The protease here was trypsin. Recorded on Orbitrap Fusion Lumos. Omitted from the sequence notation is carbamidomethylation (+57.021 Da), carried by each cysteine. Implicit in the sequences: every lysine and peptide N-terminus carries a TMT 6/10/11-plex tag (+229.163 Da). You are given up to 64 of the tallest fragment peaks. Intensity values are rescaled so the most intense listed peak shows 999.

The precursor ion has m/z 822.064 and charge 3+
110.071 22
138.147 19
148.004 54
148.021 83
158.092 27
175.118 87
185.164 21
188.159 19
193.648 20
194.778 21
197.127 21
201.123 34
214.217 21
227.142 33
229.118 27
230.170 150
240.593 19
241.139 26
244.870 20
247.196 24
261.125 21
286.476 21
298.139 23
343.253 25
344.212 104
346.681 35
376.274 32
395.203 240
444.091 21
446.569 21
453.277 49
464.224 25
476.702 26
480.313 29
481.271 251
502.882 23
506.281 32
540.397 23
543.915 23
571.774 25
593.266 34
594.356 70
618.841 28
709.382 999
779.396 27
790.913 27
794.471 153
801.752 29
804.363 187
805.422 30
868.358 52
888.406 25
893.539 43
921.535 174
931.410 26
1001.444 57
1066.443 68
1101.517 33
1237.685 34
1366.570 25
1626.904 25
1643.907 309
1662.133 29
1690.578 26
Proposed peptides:
1. NHIDIVLSDVNM(ox)PNM(ox)DGYR | 0.99
Formula: C101[13C]4H167N28[15N]O35S2; Monoisotopic mass: 2463.1725 Da; Matched intensity: 62%; Bonds covered: 9 of 18; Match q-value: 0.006; Neutral mass: 2463.170 Da; Order not fixed by the main ion series: I5-V6, L7-D9, V10-M12, P13-D16, G17-Y18
Labelled peaks: y1 175.118 | y3 395.203 | y7 868.358 | b1 344.212 | b2 481.271 | b2++ 241.139 | b3 594.356 | b4 709.382 | b6 921.535 | b9++ 618.841 | y1-NH3 158.092 | y5-CH4SO 593.266 | y7-CH4SO 804.363 | y12-CH4SO 1366.570 | b4-NH3++ 346.681 | a2 453.277 | a6 893.539 | internal LS 201.123 | internal ID 229.118 | imm H 110.071 | intact tag 230.170